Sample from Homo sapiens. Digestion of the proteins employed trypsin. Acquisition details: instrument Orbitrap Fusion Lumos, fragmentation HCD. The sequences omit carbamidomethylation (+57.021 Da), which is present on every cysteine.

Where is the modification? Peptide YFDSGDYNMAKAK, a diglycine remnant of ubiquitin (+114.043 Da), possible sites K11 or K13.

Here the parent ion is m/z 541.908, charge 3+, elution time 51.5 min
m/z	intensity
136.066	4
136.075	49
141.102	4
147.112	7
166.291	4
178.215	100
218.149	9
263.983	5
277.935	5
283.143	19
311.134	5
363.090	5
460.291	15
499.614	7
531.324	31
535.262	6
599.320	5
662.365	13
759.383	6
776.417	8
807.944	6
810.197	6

The evidence from y1+ at 147.112 and y2+ at 218.149 fits K11 and not K13. Modification site K11, peptide YFDSGDYNMAK[+114.0429]AK.

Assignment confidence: secure
Annotation: 136.075: imm. Y; 531.324: y4+; 283.143: a2+; 460.291: y3+; 662.365: y5+; 218.149: y2+; 776.417: y6+; 147.112: y1+; 759.383: y6-NH3+; 311.134: b2+